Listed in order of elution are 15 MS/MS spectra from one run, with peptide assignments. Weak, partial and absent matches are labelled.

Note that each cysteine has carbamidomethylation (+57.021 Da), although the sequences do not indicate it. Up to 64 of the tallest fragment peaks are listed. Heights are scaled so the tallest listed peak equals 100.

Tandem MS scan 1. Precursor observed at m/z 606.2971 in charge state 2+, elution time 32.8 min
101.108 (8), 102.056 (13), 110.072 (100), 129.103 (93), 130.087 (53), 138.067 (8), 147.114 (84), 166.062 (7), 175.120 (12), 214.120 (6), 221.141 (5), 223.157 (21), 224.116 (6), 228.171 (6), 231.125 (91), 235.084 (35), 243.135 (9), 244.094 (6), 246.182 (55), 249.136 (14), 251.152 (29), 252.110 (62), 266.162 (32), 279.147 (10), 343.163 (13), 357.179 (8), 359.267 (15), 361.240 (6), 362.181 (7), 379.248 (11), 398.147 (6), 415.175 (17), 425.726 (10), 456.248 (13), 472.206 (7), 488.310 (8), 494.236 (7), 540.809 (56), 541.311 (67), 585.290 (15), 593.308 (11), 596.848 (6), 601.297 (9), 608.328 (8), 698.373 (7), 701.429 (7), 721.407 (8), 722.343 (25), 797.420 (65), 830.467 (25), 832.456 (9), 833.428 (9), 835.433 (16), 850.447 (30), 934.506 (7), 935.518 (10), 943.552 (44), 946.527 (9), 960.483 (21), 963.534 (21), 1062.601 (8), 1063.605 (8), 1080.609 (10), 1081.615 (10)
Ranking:
- NHYPVPEAER | 0.90
From protein: Ribonucleoside-diphosphate reductase (RNR1, Q5A0N3)
Position in protein: 487-496
Peak identities: y1 at 175.12, y5 at 601.30, y7 at 797.42, y8 at 960.48, b2 at 252.11, b3 at 415.18, b2-NH3 at 235.08, b3-NH3 at 398.15, a2 at 224.12, Imm-E at 102.06, Imm-H at 110.07
Probable second peptide in the scan: KHLENVEIVK (2+), giving y1 at 147.11, y2 at 246.18, b2 at 266.16, y3 at 359.27, b3 at 379.25, y4 at 488.31, b6 at 721.41, y7 at 830.47, b7 at 850.45, y8 at 943.55, b8 at 963.53, b9 at 1062.60, y9 at 1080.61

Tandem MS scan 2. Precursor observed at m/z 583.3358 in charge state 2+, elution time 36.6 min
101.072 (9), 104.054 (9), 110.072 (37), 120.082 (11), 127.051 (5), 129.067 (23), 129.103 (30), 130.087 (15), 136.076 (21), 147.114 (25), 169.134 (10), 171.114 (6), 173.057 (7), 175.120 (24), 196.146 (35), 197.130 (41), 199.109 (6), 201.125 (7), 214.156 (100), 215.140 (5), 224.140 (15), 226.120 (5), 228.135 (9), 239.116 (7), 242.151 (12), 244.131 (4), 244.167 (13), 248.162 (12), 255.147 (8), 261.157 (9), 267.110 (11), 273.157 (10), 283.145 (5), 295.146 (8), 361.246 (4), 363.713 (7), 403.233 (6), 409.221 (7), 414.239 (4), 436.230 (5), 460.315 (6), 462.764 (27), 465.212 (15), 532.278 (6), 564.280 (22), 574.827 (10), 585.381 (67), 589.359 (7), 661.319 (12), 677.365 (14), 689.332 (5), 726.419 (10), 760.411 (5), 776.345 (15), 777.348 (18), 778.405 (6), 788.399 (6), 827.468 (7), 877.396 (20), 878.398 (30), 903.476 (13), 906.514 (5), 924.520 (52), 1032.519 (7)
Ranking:
- QIPTHEVLTK | 0.99
Peak identities: y1 at 147.11, y2 at 248.16, y3 at 361.25, y4 at 460.32, y5 at 589.36, y6 at 726.42, y6++ at 363.71, y7 at 827.47, y7++ at 414.24, y8 at 924.52, y8++ at 462.76, b2 at 242.15, y1-H2O at 129.10, y1-NH3 at 130.09, y8-H2O at 906.51, b2-H2O at 224.14, b6-NH3 at 689.33, b7-NH3 at 788.40, a1 at 101.07, a2 at 214.16, p-NH3++ at 574.83, int PTHE at 465.21, int PTHEV at 564.28, int PTHEVL at 677.37, Imm-H at 110.07
Probable second peptide in the scan: GDITDEEVER (2+), giving b2 at 173.06, y1 at 175.12, y3 at 403.23, y4 at 532.28, y5 at 661.32, y6 at 776.35, y7 at 877.40

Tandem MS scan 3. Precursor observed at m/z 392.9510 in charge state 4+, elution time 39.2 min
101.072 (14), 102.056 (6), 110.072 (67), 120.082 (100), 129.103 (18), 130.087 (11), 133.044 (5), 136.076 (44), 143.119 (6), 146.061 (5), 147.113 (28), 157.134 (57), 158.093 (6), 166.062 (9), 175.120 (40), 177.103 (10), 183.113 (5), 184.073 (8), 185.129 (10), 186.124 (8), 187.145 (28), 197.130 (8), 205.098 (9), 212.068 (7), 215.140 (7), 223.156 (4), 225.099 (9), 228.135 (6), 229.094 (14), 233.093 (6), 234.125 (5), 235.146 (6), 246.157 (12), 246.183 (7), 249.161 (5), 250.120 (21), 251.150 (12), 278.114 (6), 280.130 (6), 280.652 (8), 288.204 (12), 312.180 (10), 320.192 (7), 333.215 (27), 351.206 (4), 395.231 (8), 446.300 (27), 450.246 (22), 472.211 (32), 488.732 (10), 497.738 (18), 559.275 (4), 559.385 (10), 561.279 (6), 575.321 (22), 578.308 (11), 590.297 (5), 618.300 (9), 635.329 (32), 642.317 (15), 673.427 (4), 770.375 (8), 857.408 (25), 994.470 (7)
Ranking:
- ALNYIHSQGICHR | 0.99
Peak identities: y1 at 175.12, y2 at 312.18, y3 at 472.21, y5 at 642.32, y6 at 770.38, y7 at 857.41, y8 at 994.47, y8++ at 497.74, b2 at 185.13, b5 at 575.32, y1-NH3 at 158.09, y8-H2O++ at 488.73, a2 at 157.13, Imm-Q at 101.07, Imm-H at 110.07, Imm-C(cam) at 133.04, Imm-Y at 136.08

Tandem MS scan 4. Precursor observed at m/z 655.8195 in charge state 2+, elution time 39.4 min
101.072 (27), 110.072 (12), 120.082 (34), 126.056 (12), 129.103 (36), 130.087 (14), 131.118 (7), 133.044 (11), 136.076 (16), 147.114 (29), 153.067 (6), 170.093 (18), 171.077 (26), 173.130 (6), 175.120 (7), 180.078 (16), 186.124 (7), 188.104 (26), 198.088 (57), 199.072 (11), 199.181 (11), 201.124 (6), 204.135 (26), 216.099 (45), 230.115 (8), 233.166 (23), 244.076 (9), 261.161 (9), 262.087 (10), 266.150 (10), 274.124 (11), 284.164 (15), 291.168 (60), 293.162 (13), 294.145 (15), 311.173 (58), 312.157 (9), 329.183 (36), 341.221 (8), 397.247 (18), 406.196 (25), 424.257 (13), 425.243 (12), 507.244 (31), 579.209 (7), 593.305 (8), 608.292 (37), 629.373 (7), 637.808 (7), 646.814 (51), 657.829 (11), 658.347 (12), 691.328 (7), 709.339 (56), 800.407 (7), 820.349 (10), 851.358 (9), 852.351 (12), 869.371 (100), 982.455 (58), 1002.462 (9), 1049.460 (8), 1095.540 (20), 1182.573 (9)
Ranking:
- QSIICTTTDSGK | 0.99
From protein: Uncharacterized protein (CAALFM_C602530CA, Q5AC28)
Position in protein: 99-110
Peak identities: y1 at 147.11, y2 at 204.14, y3 at 291.17, y4 at 406.20, y5 at 507.24, y6 at 608.29, y7 at 709.34, y8 at 869.37, y9 at 982.46, y10 at 1095.54, y11 at 1182.57, b2 at 216.10, b3 at 329.18, y1-H2O at 129.10, y1-NH3 at 130.09, y2-H2O at 186.12, y7-H2O at 691.33, y8-H2O at 851.36, y8-NH3 at 852.35, b2-H2O at 198.09, b2-NH3 at 199.07, b3-H2O at 311.17, b3-NH3 at 312.16, b4-H2O at 424.26, b4-NH3 at 425.24, b9-H2O at 1002.46, a1 at 101.07, a2 at 188.10, p-H2O++ at 646.81, int SI-CO at 173.13, int SI at 201.12, int CT-H2O at 244.08, int CT at 262.09, int IC at 274.12, Imm-C(cam) at 133.04

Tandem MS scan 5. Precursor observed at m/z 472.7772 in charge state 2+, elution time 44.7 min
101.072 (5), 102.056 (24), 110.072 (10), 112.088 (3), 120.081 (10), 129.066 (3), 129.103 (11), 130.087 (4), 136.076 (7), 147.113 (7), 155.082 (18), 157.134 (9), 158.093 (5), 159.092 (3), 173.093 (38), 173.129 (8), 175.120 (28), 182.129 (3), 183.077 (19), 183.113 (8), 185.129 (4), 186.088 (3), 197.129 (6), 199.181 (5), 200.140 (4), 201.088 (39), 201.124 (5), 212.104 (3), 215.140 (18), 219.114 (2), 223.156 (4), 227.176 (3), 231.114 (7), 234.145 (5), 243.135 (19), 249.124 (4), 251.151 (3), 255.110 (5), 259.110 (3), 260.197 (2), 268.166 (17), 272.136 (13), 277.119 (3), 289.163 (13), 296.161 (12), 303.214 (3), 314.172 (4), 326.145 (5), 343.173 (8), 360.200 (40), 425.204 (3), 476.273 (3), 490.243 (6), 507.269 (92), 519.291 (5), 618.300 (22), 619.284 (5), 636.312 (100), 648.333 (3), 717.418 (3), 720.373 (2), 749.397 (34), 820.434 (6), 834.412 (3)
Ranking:
- QVGAILESK | 0.70
Peak identities: y1 at 147.11, y2 at 234.15, y4 at 476.27, y7 at 717.42, y1-H2O at 129.10, y1-NH3 at 130.09, a1 at 101.07, a2 at 200.14, Imm-E at 102.06

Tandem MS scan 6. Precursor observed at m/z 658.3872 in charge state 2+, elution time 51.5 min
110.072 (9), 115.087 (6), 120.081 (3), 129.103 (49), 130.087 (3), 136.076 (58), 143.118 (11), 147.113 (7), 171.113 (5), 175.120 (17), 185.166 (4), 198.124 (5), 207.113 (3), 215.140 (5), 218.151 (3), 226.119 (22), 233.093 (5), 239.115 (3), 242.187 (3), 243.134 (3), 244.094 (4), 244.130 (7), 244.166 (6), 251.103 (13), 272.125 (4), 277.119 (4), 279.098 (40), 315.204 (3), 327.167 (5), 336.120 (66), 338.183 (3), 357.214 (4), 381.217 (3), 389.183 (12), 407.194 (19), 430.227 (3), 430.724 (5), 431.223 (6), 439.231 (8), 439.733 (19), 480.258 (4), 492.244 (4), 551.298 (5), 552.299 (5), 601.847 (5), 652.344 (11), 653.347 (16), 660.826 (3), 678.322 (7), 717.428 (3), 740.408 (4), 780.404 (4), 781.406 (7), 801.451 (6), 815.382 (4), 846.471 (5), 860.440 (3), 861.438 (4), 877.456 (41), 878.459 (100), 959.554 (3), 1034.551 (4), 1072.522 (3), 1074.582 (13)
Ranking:
- IKDIEQSTIIR | 0.90
From protein: General negative regulator of transcription subunit 1 (CDC39, A0A1D8PQD2)
Position in protein: 851-861
Peak identities: y1 at 175.12, y6 at 717.43, y7 at 846.47, y8 at 959.55, y9 at 1074.58, y10++ at 601.85, b2 at 242.19, b3 at 357.21

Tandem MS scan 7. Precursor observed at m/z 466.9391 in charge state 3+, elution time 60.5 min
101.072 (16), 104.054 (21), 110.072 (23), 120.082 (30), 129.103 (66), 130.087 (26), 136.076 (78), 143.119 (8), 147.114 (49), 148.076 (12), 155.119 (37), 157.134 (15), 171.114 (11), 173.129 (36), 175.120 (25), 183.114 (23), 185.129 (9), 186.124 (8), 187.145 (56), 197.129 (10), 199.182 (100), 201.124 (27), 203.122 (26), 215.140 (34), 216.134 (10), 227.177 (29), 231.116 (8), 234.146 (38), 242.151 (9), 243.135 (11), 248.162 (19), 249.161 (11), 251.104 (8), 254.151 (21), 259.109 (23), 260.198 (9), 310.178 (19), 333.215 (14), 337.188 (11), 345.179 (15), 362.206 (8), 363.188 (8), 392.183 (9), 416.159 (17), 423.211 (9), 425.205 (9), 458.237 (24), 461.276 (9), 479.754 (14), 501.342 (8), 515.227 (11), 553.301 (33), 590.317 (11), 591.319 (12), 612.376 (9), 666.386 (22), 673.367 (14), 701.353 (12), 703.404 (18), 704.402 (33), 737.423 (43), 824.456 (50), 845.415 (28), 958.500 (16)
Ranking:
- IITLIGDSKPGER | 0.99
From protein: Tryptophan synthase (TRP5, A0A1D8PMH6)
Position in protein: 239-251
Peak identities: y1 at 175.12, y4 at 458.24, y6 at 673.37, y6++ at 337.19, y8 at 845.42, y8++ at 423.21, y9 at 958.50, y9++ at 479.75, b2 at 227.18, a2 at 199.18

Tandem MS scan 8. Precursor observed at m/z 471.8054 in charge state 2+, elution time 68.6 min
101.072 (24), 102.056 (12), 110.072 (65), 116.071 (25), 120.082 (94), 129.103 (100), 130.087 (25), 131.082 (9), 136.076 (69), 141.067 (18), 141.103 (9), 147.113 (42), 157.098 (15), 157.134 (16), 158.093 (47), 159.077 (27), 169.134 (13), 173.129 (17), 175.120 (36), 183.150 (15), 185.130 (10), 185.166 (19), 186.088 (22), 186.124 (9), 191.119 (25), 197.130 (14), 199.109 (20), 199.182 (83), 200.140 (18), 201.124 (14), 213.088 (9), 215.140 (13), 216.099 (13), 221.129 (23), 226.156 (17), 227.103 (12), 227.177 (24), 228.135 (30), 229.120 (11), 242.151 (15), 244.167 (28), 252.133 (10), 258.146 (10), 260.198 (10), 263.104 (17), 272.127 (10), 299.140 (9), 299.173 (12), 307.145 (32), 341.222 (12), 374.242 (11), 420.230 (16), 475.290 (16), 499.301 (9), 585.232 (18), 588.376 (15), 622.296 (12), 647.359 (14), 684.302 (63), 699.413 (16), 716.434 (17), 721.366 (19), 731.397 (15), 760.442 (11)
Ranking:
- LIQLQSLK | 0.98
From protein: Uncharacterized protein (CAALFM_C203890WA, A0A1D8PGZ4)
Position in protein: 56-63
Peak identities: y1 at 147.11, y2 at 260.20, y4 at 475.29, y5 at 588.38, y6 at 716.43, b2 at 227.18, y1-H2O at 129.10, y1-NH3 at 130.09, y6-NH3 at 699.41, a2 at 199.18, Imm-Q at 101.07

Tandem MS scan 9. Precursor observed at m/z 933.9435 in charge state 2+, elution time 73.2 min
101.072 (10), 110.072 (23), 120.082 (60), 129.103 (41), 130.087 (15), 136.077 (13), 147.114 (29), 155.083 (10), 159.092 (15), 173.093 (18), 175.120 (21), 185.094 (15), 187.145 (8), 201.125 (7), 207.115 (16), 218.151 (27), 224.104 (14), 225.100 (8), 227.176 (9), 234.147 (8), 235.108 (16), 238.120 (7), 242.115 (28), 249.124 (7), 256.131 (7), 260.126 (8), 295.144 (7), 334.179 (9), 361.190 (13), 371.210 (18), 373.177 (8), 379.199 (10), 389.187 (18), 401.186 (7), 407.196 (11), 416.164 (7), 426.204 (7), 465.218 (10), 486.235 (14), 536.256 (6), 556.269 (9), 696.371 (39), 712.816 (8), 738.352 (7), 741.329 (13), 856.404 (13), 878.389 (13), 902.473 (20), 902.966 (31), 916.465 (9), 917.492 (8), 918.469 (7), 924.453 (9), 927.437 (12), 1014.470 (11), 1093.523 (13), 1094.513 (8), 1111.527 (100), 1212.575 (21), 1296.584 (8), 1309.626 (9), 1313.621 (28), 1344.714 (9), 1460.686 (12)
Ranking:
- ATSFFTTPSACPIDHSK | 0.99
From protein: Holocytochrome c-type synthase (CYC3, A0A1D8PN32)
Position in protein: 16-32
Peak identities: y1 at 147.11, y2 at 234.15, y3 at 371.21, y4 at 486.24, y6 at 696.37, y7 at 856.40, y8 at 927.44, y9 at 1014.47, y10 at 1111.53, y10++ at 556.27, y11 at 1212.58, y12 at 1313.62, y13 at 1460.69, b2 at 173.09, b3 at 260.13, b4 at 407.20, y1-H2O at 129.10, y1-NH3 at 130.09, y10-H2O at 1093.52, y12-NH3 at 1296.58, b2-H2O at 155.08, b3-H2O at 242.12, b4-H2O at 389.19, b5-H2O at 536.26, b7-H2O at 738.35, a4 at 379.20, int PS at 185.09, int SF-CO at 207.12, int HS at 225.10, int SF at 235.11, int PSA-H2O at 238.12, int FT at 249.12, int PSA at 256.13, int FF at 295.14, int PSAC at 416.16, Imm-H at 110.07, Imm-F at 120.08

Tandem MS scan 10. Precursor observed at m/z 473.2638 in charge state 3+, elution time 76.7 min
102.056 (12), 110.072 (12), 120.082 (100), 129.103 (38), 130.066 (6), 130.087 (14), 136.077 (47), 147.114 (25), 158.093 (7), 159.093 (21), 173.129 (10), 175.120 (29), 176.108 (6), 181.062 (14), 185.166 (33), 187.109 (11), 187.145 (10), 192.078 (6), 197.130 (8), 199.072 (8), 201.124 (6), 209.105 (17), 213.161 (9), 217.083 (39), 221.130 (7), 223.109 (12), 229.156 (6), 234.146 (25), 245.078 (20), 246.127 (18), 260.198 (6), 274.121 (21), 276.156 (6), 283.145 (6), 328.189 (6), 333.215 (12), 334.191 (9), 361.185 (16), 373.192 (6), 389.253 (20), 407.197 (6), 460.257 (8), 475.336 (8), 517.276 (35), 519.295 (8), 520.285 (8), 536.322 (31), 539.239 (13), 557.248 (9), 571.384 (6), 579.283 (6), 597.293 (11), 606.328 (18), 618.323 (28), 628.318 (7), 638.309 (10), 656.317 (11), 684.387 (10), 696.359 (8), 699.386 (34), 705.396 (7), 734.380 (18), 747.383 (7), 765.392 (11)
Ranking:
- QLDKEVVSWVSK | 0.90
Peak identities: y1 at 147.11, y2 at 234.15, y3 at 333.22, y4 at 519.30, y5 at 606.33, y6 at 705.40, y1-H2O at 129.10, y1-NH3 at 130.09, b5-NH3 at 597.29, b6-NH3 at 696.36, Imm-E at 102.06, Imm-W at 159.09

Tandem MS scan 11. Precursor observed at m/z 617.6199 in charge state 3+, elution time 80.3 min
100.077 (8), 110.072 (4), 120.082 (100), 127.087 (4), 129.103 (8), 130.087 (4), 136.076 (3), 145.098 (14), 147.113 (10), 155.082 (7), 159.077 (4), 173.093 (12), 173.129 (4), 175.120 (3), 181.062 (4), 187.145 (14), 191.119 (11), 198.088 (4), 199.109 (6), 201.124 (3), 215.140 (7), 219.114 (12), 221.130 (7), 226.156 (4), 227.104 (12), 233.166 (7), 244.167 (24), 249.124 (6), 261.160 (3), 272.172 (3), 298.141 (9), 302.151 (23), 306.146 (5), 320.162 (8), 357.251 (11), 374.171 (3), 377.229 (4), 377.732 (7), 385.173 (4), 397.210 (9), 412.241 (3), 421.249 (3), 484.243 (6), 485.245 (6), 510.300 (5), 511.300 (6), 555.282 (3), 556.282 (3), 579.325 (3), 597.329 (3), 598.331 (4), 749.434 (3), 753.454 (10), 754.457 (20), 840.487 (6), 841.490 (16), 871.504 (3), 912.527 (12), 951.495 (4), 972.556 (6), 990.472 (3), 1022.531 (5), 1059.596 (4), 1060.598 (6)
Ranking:
- QDPEFMINTHQFSEK | 0.60
Peak identities: y1 at 147.11, y8 at 990.47, y1-H2O at 129.10, y1-NH3 at 130.09, y3-H2O++ at 173.09, int PEF at 374.17, Imm-H at 110.07, Imm-F at 120.08

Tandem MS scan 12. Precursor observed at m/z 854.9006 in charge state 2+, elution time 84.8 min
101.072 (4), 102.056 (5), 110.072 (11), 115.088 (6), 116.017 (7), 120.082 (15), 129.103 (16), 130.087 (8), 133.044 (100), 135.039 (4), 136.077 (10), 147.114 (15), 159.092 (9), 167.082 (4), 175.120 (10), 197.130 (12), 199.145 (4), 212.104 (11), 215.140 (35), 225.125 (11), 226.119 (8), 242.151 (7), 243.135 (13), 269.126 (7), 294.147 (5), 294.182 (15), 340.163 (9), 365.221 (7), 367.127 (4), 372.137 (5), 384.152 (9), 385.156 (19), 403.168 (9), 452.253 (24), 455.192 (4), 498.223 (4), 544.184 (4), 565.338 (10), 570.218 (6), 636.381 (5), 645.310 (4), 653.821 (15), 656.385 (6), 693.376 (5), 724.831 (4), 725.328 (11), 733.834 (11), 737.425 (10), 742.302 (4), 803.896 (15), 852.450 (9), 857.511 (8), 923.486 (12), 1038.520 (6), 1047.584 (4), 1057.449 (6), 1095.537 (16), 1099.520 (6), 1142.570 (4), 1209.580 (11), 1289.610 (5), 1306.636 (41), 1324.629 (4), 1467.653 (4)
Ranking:
- EICPNGDADTAISAFK | 0.99
From protein: Covalently-linked cell wall protein 14 (SSR1, Q5AFN8)
Position in protein: 64-79
Peak identities: y1 at 147.11, y2 at 294.18, y3 at 365.22, y4 at 452.25, y5 at 565.34, y6 at 636.38, y7 at 737.43, y8 at 852.45, y9 at 923.49, y10 at 1038.52, y11 at 1095.54, y12 at 1209.58, y13 at 1306.64, y13++ at 653.82, y14++ at 733.83, b2 at 243.14, b3 at 403.17, y1-H2O at 129.10, y1-NH3 at 130.09, y13-NH3 at 1289.61, y13-NH3++ at 645.31, y14-H2O++ at 724.83, y14-NH3++ at 725.33, b2-H2O at 225.13, b3-H2O at 385.16, a1 at 102.06, a2 at 215.14, int PN at 212.10, int PNG at 269.13, int CPN at 372.14, int PNGD at 384.15, int PNGDA at 455.19, int PNGDAD at 570.22, Imm-F at 120.08, Imm-C(cam) at 133.04

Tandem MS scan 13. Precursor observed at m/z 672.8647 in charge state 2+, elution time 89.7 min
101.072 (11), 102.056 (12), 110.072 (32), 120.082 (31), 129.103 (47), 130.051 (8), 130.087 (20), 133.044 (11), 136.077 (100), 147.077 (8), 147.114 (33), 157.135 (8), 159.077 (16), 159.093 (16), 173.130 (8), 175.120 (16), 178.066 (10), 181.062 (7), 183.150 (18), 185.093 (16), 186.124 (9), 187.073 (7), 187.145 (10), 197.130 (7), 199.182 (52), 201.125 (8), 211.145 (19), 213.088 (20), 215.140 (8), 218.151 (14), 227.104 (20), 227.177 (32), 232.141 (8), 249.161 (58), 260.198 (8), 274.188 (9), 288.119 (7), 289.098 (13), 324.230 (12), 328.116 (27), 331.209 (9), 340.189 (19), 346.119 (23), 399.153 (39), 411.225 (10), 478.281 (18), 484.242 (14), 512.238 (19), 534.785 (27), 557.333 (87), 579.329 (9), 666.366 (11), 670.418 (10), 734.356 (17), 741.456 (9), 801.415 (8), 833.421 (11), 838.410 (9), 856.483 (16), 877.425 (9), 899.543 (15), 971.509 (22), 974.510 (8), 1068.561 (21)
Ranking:
- YIPDDAIPEIAK | 0.90
From protein: AB hydrolase-1 domain-containing protein (CAALFM_C110690WA, Q59WE9)
Position in protein: 274-285
Peak identities: y1 at 147.11, y2 at 218.15, y5 at 557.33, y6 at 670.42, y7 at 741.46, y8 at 856.48, y9 at 971.51, y10 at 1068.56, y10++ at 534.79, y1-H2O at 129.10, y1-NH3 at 130.09, y2-NH3 at 201.13, a2 at 249.16, int PDD at 328.12, int IPE at 340.19, int PDDA at 399.15, int AIPE at 411.23, int PDDAI at 512.24, Imm-E at 102.06, Imm-Y at 136.08

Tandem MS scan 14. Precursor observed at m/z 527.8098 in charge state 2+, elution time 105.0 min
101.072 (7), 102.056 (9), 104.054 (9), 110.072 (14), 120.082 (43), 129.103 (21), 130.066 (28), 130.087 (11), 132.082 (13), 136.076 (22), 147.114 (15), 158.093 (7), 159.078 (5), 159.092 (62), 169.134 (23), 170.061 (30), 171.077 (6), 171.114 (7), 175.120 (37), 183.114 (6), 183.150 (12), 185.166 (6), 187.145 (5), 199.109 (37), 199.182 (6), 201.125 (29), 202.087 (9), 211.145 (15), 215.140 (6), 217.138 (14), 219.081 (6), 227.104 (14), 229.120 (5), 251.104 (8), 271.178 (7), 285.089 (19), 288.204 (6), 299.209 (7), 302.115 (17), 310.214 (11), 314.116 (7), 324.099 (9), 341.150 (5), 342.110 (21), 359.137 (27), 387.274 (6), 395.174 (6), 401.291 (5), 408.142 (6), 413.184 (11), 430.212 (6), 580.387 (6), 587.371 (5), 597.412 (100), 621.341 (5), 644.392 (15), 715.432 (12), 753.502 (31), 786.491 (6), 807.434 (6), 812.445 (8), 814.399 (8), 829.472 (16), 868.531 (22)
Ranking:
- WDGVPIVLR | 0.99
From protein: Glucose-6-phosphate 1-dehydrogenase (ZWF1, A0A1D8PEG2)
Position in protein: 332-340
Peak identities: y1 at 175.12, y2 at 288.20, y3 at 387.27, y5 at 597.41, y5++ at 299.21, y7 at 753.50, y8 at 868.53, b2 at 302.12, b3 at 359.14, y1-NH3 at 158.09, y2-NH3 at 271.18, y5-NH3 at 580.39, int VPI at 310.21, Imm-W at 159.09

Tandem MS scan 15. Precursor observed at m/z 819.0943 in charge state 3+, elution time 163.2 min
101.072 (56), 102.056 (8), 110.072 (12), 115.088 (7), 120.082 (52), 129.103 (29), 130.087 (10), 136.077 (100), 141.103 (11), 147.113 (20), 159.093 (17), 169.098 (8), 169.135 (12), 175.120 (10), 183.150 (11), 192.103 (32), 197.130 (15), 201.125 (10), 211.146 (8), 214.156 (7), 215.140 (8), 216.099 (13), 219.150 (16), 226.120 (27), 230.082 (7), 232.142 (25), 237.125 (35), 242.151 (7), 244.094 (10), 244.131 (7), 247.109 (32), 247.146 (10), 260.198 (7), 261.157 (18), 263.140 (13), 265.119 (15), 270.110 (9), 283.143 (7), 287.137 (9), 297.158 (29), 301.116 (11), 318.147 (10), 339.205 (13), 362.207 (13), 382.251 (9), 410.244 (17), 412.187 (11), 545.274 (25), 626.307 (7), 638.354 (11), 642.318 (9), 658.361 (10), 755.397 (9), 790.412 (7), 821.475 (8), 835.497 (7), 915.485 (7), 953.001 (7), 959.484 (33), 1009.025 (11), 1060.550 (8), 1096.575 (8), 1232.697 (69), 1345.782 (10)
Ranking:
- YTASQIENIEHFLSAIYLTNK | 0.90
From protein: Mitochondrial transcription factor 1 (CAALFM_C202120WA, Q5ALP7)
Position in protein: 267-287
Peak identities: y1 at 147.11, y2 at 261.16, y3 at 362.21, y5 at 638.35, y18++ at 1060.55, b2 at 265.12, y1-H2O at 129.10, y1-NH3 at 130.09, y2-NH3 at 244.13, b2-H2O at 247.11, b3-H2O at 318.15, a2 at 237.13, int ASQ at 287.14, Imm-Q at 101.07, Imm-E at 102.06, Imm-H at 110.07, Imm-F at 120.08, Imm-Y at 136.08

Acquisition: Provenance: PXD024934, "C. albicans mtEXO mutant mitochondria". The sample analysed here came from Candida albicans. The sample: material: isolated mitochondria; extract: FASP trypsin digest. Protease used: trypsin. Instrument: LTQ Orbitrap Elite (fragmentation by HCD).